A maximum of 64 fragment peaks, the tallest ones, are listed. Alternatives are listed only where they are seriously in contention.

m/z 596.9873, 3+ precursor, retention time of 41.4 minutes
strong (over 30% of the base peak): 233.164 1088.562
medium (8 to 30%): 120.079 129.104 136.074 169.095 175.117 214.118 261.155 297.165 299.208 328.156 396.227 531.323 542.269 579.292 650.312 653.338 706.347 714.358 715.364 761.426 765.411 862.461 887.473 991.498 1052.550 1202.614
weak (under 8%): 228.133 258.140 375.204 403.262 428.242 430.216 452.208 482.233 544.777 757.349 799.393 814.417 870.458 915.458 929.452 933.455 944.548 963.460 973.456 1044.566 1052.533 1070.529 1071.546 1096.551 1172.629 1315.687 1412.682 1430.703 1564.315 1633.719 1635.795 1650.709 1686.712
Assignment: IFVGGLNPETTEEKVR
Conf.: secure, 99%
Competing matches: -
Modified residues: none
Elemental formula: C79H129N21O26
Theoretical neutral mass: 1787.9418 Da
Precursor error: -0.9 ppm
Backbone bonds with an ion: 10 of 15
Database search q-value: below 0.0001
Precursor neutral mass: 1787.940 Da
Ions assigned: y1 175.117; y4 531.323; y6 761.426; y7 862.461; y8 991.498; y9 1088.562; y9++ 544.777; y10 1202.614; y11 1315.687; y13++ 715.364; b2 261.155; y9-H2O 1070.529; y9-NH3 1071.546; y13-NH3 1412.682; a2 233.164; int. VGG 214.118; int. LN 228.133; imm. F 120.079

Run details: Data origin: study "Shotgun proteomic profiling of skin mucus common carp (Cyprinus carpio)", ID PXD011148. In terms of species, the sample is from Cyprinus carpio. Sample details: material: skin mucus; treatment: non-exposed control; group: non-exposed control. Enzymatic digestion was performed using trypsin. The peptides were measured on TripleTOF 5600.